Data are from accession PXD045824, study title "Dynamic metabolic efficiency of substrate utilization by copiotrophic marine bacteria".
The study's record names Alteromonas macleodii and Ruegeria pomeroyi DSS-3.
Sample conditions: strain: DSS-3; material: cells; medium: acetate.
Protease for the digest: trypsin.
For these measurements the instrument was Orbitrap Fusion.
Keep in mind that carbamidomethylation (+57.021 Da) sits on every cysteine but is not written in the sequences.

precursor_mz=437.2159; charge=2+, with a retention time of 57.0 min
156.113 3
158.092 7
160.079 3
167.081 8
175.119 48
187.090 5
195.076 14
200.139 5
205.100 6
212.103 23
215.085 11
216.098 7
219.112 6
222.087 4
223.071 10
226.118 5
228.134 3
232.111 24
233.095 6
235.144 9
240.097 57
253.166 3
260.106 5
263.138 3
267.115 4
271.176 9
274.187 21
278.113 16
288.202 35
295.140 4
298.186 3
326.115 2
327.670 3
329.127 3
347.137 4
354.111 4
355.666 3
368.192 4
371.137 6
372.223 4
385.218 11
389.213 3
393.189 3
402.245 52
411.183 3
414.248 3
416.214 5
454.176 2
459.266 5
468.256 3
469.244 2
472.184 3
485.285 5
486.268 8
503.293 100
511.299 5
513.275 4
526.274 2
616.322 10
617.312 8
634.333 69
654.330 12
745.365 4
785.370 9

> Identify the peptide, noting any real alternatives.
[Gln->pyro-Glu]-QQMTNLR - 0.99

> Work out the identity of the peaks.
158.092: y1-NH3; 175.119: y1; 200.139: NL-CO internal; 205.100: MT-CO internal; 212.103: a2; 215.085: MT-H2O internal; 216.098: TN internal; 222.087: b2-H2O; 223.071: b2-NH3; 228.134: NL internal; 232.111: QM-CO internal; 233.095: MT internal; 240.097: b2; 260.106: QM internal; 271.176: y2-NH3; 288.202: y2; 329.127: MTN-H2O internal; 347.137: MTN internal; 354.111: b3-NH3; 371.137: b3; 385.218: y3-NH3; 402.245: y3; 454.176: b4-H2O; 472.184: b4; 485.285: y4-H2O; 486.268: y4-NH3; 503.293: y4; 616.322: y5-H2O; 617.312: y5-NH3; 634.333: y5; 745.365: y6-NH3

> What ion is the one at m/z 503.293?
The signal at m/z 503.293 is annotated y4: the last 4 residues (TNLR), charge 1+.

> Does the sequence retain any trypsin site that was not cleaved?
The peptide contains none.